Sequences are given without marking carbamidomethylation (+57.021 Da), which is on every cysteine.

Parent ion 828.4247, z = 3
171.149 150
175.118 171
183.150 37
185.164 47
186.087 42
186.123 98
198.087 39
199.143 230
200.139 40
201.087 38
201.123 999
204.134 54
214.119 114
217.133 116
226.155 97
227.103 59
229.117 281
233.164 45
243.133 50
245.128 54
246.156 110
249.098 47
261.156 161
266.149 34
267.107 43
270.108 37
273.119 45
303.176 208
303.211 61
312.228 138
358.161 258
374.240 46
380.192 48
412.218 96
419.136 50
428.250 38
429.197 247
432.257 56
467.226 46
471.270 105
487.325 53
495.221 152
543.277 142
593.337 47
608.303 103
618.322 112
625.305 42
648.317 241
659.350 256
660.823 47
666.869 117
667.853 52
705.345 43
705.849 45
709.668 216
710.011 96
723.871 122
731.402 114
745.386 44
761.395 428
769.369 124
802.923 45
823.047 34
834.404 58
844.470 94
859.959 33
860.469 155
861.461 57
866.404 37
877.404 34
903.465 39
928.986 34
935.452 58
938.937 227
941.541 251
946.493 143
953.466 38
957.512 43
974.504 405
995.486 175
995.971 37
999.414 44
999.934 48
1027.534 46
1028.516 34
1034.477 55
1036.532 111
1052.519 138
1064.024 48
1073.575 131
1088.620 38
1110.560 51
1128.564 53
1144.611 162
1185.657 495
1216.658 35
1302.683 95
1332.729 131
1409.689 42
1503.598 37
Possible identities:
1. DIEAYSSLSGQFPFPIIADEKR [90%]
Elemental formula: C113H171N27O36
Matched intensity: 34%
Backbone bonds with an ion: 14 of 21
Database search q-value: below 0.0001
From protein: Thioredoxin domain-containing protein (TRIADDRAFT_49888, B3RP43)
Protein positions: 82-103
Residues whose order the peaks leave open: D1-I2, S6-L8, S9-Q11, P15-I16, A18-D19
Fragment assignments:
175.118 → y(1)
201.123 → a(2)
229.117 → b(2)
273.119 → internal SGQ
303.211 → y(2)
358.161 → b(3)
429.197 → b(4)
432.257 → y(3)
471.270 → y(8)^2
593.337 → y(10)^2
618.322 → y(5)
666.869 → y(11)^2
731.402 → y(6)
802.923 → y(14)^2
941.541 → y(8)
946.493 → y(17)^2
1088.620 → y(9)
1185.657 → y(10)
1332.729 → y(11)
Probable co-eluting peptide: DIEHIEEGDEPREFWDILGGK/3 at m/z 828.73, with y(2) 204.134, y(3) 261.156, y(4) 374.240, y(5) 487.325, b(4) 495.221, b(5) 608.303

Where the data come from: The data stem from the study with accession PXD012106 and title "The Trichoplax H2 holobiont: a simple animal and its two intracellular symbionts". Derived from Trichoplax sp. H2. Experimental condition: material: whole animals. Proteolysis: trypsin. Mass spectrometer Q Exactive, fragmentation HCD.